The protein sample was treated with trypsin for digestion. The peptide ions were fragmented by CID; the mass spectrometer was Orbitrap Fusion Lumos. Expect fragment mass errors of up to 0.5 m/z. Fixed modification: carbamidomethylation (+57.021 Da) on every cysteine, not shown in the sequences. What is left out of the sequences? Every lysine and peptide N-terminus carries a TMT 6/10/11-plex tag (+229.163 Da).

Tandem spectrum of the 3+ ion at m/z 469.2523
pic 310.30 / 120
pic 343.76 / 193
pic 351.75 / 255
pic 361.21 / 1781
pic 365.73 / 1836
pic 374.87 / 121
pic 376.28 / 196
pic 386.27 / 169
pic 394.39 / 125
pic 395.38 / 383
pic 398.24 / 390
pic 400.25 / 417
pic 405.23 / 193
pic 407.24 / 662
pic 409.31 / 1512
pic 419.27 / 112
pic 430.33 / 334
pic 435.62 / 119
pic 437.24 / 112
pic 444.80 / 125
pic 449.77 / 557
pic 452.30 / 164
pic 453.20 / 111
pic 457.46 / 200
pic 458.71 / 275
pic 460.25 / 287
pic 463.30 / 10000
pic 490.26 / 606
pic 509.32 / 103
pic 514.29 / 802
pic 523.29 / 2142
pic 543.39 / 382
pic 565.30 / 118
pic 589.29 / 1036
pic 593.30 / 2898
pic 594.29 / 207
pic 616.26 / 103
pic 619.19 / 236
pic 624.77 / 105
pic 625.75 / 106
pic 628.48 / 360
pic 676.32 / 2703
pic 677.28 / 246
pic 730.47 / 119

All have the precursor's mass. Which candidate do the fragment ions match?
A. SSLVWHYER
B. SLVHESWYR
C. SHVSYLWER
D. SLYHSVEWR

Final answer: D, SLYHSVEWR. Matches among the b and y ions: 3 for A, 3 for B, 3 for C and 13 for D.

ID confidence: firm
Peak identities: 361.21 = y2, 365.73 = b4(2+), 398.24 = y6-H2O(2+), 400.25 = b5-H2O(2+), 407.24 = y6(2+), 409.31 = b5(2+), 430.33 = b2, 449.77 = b6-H2O(2+), 458.71 = b6(2+), 463.30 = p-H2O(3+), 490.26 = y3, 514.29 = b7-H2O(2+), 523.29 = b7(2+), 589.29 = y4, 593.30 = b3, 594.29 = b3+i, 676.32 = y5, 677.28 = y5+i